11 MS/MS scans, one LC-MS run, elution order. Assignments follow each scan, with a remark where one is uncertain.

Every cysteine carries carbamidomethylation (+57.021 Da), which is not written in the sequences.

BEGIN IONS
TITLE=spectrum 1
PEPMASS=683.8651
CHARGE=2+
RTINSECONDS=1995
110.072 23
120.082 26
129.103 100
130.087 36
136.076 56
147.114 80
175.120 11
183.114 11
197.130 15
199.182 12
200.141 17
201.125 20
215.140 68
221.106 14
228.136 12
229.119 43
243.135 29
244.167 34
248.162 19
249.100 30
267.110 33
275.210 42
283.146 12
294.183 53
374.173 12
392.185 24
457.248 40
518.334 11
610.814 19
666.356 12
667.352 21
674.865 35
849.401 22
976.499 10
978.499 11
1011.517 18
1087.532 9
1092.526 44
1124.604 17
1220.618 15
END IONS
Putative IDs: no confident match

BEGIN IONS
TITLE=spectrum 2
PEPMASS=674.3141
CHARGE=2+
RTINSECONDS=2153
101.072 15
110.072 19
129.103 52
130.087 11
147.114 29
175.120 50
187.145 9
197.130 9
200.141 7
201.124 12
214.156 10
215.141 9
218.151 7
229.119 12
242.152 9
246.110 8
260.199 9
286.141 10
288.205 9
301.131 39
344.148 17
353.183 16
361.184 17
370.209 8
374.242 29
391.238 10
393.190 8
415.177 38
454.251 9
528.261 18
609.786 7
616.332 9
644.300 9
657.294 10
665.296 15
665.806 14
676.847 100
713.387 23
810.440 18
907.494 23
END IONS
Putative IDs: none found

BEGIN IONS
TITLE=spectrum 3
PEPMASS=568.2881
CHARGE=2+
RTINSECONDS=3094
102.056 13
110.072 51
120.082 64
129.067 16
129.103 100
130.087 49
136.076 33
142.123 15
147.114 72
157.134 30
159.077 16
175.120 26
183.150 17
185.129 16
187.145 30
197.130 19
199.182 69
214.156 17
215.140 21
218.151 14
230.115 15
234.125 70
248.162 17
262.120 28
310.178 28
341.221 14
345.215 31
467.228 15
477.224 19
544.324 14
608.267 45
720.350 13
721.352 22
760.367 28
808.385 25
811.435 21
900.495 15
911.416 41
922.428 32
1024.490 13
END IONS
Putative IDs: none found

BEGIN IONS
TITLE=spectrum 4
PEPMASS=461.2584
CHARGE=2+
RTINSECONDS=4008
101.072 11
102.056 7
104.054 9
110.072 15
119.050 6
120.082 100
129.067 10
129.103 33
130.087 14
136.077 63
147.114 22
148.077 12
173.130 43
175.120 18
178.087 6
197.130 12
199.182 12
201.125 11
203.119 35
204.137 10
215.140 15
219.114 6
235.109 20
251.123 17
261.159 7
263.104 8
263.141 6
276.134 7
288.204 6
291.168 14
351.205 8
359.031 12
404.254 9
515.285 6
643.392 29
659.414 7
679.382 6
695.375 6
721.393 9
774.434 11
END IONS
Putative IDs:
- ELFQISGK (very likely)
PTMs: none
Peak identities: imm Q 101.072, a1 102.056, imm F 120.082, y1-H2O 129.103, y1-NH3 130.087, y1 147.114, y2 204.137, a2 215.140, y3 291.168, y4 404.254, y5-NH3 515.285, y6 679.382

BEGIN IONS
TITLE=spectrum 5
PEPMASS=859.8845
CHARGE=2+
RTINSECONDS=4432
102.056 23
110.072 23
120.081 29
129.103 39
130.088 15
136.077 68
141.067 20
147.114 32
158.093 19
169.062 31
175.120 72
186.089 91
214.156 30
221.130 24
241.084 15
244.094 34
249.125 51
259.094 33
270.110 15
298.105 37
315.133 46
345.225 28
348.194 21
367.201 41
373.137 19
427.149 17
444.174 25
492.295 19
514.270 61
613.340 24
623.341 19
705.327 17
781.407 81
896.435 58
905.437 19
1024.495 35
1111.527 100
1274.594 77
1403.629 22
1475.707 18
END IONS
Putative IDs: no reliable match

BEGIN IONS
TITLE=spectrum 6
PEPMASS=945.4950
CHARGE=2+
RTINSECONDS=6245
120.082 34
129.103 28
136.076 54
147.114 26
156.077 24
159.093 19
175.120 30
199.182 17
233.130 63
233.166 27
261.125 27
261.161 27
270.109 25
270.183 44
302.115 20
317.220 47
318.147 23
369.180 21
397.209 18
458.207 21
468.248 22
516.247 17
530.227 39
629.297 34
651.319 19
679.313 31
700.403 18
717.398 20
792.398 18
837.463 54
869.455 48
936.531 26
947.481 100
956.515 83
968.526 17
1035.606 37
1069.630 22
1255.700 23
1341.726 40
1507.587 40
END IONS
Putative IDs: no peptide assigned

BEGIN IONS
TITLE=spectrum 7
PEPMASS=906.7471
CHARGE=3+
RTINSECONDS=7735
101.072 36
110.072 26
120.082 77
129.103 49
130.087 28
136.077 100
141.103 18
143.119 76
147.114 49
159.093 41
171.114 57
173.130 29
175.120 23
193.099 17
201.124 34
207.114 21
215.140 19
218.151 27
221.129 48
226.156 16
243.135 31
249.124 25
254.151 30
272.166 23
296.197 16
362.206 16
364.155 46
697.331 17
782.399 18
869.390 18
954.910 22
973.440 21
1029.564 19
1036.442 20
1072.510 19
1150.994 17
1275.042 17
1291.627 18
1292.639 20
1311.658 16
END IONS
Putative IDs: not identified

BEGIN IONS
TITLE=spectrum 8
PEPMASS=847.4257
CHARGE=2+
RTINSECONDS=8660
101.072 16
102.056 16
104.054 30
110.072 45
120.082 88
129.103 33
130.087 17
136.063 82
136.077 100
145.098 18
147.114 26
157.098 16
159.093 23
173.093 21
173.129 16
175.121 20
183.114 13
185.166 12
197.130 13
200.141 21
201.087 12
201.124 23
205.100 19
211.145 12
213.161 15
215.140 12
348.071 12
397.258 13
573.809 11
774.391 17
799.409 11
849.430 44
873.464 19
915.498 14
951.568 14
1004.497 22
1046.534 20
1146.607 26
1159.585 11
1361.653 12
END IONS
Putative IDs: none found

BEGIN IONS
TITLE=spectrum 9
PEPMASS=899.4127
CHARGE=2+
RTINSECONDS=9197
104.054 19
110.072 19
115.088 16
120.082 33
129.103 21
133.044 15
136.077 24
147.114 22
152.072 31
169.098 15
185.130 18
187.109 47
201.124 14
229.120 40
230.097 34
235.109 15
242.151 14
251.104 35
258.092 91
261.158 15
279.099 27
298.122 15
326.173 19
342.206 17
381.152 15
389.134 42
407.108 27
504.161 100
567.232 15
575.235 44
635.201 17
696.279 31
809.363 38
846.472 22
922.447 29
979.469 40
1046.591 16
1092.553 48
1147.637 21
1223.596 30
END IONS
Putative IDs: no peptide assigned

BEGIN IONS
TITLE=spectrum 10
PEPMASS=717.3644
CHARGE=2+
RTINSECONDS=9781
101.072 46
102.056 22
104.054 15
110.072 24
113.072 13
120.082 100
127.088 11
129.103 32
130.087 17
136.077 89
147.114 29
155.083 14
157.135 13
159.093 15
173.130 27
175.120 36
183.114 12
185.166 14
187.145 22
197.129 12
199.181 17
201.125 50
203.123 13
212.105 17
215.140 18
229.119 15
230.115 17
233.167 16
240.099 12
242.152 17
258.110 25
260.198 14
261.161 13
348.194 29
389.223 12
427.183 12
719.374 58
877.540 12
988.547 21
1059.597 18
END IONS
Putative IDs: no reliable match

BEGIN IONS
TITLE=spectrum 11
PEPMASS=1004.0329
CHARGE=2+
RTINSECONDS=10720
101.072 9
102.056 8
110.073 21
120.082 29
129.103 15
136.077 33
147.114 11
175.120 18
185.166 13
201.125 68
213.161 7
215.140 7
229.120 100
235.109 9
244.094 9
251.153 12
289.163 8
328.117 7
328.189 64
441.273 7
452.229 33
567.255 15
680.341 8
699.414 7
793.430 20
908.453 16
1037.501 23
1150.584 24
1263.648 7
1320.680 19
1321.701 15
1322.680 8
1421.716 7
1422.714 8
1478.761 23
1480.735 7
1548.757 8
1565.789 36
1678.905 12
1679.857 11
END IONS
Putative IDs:
- DIVISGTGLIEDLLDYNR picked at isotope +1 (very likely)
PTMs: none
Peak identities: imm E 102.056, imm Y 136.077, y1 175.120, internal IV-CO 185.166, a2 201.125, internal IV 213.161, b2 229.120, y2 289.163, b3 328.189, b4 441.273, y3 452.229, y4 567.255, y5 680.341, y6 793.430, y7 908.453, y8 1037.501, y9 1150.584, y11 1320.680, y13 1478.761, y14-NH3 1548.757, y14 1565.789

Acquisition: Sample organism: Candida albicans. Experimental condition: material: isolated mitochondria; extract: FASP trypsin digest. Digest: trypsin. Instrument: LTQ Orbitrap Elite; fragmentation: HCD.